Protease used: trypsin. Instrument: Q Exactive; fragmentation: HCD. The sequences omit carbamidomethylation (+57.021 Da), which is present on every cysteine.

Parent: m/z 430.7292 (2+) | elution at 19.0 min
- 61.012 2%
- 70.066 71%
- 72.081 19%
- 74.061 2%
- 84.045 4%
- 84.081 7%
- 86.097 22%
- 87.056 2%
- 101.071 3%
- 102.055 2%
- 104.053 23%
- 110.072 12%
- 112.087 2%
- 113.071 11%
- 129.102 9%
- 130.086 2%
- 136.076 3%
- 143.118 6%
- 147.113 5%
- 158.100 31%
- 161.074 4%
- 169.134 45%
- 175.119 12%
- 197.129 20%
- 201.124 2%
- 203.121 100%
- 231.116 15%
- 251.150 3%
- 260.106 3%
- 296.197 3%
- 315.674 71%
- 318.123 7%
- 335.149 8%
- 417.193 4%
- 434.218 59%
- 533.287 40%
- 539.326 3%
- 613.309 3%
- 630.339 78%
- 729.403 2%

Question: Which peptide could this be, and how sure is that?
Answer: MVPVVCR - firm

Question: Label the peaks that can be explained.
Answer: [(70.066, "immonium P"), (72.081, "immonium V"), (104.053, "immonium M"), (112.087, "immonium R-NH3"), (169.134, "int(VP-CO)"), (175.119, "y1"), (197.129, "int(VP)"), (203.121, "a2"), (231.116, "b2"), (260.106, "int(VC)"), (296.197, "int(VPV)"), (315.674, "y5^2"), (318.123, "y2-NH3"), (335.149, "y2"), (417.193, "y3-NH3"), (434.218, "y3"), (533.287, "y4"), (613.309, "y5-NH3"), (630.339, "y5"), (729.403, "y6")]

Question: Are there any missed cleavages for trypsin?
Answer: Zero.

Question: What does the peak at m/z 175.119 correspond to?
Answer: m/z 175.119 corresponds to y1, i.e. the last residue (R), charge 1+.